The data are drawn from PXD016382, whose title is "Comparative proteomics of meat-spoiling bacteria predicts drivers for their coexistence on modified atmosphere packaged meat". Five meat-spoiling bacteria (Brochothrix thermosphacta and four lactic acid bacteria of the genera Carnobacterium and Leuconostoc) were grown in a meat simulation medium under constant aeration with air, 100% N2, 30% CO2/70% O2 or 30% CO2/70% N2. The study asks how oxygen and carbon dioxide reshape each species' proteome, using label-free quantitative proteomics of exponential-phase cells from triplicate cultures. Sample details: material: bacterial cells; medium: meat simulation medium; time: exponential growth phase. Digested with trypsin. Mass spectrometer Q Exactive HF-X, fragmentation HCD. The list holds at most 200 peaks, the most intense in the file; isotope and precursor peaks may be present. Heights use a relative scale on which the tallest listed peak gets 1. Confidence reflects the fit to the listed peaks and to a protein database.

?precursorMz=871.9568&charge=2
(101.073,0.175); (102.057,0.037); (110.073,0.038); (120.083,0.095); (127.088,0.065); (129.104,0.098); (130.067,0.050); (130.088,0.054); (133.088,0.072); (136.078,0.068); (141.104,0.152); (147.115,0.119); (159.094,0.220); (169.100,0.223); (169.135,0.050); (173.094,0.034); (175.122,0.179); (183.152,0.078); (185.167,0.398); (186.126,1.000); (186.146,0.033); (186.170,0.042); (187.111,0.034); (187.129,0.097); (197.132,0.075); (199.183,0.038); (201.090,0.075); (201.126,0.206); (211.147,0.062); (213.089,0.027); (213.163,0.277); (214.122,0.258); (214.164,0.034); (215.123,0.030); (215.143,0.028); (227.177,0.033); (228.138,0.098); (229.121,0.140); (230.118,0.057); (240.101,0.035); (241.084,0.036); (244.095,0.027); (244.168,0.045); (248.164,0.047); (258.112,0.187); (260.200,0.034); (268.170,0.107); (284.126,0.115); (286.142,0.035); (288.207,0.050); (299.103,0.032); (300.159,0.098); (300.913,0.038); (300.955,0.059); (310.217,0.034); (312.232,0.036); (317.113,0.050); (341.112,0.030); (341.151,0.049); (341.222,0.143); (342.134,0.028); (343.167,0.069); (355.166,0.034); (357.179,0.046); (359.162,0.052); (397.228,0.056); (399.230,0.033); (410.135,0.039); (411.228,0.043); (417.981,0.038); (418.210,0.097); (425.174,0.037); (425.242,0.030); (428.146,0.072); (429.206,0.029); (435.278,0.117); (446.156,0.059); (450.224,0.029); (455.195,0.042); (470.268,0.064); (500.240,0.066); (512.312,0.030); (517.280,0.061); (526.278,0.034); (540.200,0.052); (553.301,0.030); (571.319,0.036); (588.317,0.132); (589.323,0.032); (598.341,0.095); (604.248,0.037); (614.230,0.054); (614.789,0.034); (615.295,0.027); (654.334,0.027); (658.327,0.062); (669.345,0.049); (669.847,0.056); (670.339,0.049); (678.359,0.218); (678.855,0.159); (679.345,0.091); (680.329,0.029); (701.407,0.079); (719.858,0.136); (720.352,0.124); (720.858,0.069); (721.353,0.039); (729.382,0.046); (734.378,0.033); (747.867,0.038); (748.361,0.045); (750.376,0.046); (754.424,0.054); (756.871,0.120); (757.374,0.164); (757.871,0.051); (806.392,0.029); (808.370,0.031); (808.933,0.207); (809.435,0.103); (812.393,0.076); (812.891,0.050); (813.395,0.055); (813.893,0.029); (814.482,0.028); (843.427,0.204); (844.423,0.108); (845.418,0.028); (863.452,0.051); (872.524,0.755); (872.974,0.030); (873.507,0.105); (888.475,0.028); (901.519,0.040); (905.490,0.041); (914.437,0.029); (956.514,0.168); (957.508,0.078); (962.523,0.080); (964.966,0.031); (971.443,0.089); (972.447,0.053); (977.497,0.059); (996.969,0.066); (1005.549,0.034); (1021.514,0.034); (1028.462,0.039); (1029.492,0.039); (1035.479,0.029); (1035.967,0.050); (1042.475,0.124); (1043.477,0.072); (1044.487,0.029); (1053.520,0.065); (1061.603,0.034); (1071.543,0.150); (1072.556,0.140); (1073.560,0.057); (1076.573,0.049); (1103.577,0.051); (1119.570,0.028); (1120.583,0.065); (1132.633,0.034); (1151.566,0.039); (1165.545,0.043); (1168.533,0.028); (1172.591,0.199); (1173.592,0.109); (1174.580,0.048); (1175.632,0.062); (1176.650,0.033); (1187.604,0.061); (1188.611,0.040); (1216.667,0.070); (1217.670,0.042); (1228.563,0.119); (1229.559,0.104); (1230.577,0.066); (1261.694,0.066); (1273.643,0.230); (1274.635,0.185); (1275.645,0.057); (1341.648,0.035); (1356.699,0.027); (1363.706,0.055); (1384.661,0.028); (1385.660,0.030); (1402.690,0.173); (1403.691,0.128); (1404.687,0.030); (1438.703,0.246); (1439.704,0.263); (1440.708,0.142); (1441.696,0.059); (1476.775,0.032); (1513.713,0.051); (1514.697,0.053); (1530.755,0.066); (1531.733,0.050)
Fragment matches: 101.073 (imm Q); 102.057 (imm E); 120.083 (imm F); 136.078 (imm Y); 175.122 (y1); 185.167 (a2); 186.170 (a2 iso1); 213.163 (b2); 214.164 (b2 iso1); 288.207 (y2); 341.151 (internal QET-H2O); 341.222 (b3); 343.167 (internal DIN); 357.179 (internal VQE); 359.162 (internal QET); 435.278 (y3); 470.268 (b4); 553.301 (b5-H2O); 571.319 (b5); 598.341 (y4); 729.382 (y5); 756.871 (y12-H2O++); 757.374 (y12-H2O++ iso1); 757.871 (y12-H2O++ iso2); 843.427 (y6); 956.514 (y7); 1053.520 (y8-H2O); 1071.543 (y8); 1072.556 (y8 iso1); 1073.560 (y8 iso2); 1172.591 (y9); 1173.592 (y9 iso1); 1273.643 (y10); 1274.635 (y10 iso1); 1275.645 (y10 iso2); 1384.661 (y11-H2O); 1385.660 (y11-NH3); 1402.690 (y11); 1403.691 (y11 iso1); 1404.687 (y11 iso2); 1513.713 (y12-NH3); 1530.755 (y12)
Suggested sequence: IVQETTDINMYFIR, probability 0.99
Theoretical neutral mass: 1741.8709 Da | Intensity explained: 27% | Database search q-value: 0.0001 | Order not shown by the fragments: I1-V2